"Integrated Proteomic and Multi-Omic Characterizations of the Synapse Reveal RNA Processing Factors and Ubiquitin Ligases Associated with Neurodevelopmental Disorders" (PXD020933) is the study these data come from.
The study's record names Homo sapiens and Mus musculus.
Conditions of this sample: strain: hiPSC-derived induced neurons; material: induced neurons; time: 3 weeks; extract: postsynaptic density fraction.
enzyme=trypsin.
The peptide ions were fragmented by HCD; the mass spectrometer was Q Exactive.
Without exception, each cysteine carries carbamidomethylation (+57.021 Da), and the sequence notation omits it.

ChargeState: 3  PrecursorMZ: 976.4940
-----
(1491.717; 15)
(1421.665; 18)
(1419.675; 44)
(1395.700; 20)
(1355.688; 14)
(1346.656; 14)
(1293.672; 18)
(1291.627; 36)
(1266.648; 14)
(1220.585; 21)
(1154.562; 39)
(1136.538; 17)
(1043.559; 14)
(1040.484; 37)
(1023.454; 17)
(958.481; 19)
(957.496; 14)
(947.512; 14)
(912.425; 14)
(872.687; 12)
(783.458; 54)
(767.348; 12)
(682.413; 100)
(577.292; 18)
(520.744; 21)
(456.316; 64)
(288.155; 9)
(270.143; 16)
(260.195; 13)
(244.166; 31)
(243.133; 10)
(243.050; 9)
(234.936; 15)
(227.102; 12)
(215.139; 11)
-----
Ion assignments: internal-LT (215.139), internal-PE (227.102), internal-LE (243.133), y2 (260.195), y4 (456.316), b8 2+ (520.744), b9 2+ (577.292), y6 (682.413), y7 (783.458), b7 (912.425), b8-NH3 (1023.454), b8 (1040.484), b9-NH3 (1136.538), b10 (1266.648), y12-CH4SO (1355.688), b11 (1395.700), y12 (1419.675)
Rank 1: QHFIQEEQILEIDCTM[Oxidation]LTPEPVLK
Certainty: probable
Not ruled out: none close
Mods: oxidation on M16
Precursor error: +5.0 ppm
Backbone bonds with an ion: 10 of 23
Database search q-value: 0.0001
Precursor neutral mass: 2926.460 Da
Residues whose order the peaks leave open: Q1-E7, D13-L17, P19-E20, P21-V22, L23-K24